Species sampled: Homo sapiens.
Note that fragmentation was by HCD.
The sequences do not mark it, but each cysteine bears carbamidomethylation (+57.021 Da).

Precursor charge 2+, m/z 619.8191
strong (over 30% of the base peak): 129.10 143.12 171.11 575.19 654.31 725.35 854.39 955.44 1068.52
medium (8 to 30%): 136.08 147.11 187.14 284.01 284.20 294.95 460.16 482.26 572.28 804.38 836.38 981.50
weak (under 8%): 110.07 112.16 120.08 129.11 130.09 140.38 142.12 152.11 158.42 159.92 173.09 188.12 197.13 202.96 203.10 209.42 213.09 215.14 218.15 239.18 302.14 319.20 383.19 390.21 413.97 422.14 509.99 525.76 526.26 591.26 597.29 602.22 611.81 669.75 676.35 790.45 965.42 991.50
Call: AVLTEAGDYTAK
Reliability: 99%
PTMs: none | Molecular formula: C54H87N13O20 | Calculated monoisotopic mass: 1237.6190 Da | Matched intensity: 74% | Backbone bonds with an ion: 10 of 11 | Species: Homo sapiens | Order not shown by the fragments: A1-V2
Marked peaks: 129.10 y1-H2O, 130.09 y1-NH3, 136.08 immonium Y, 143.12 a2, 147.11 y1, 171.11 b2, 173.09 int(TA), 187.14 int(LT-CO), 197.13 int(LT-H2O), 215.14 int(LT), 218.15 y2, 284.20 b3, 302.14 int(TEA), 319.20 y3, 482.26 y4, 525.76 y10-H2O^2, 597.29 y5, 654.31 y6, 725.35 y7, 836.38 y8-H2O, 854.39 y8, 955.44 y9, 1068.52 y10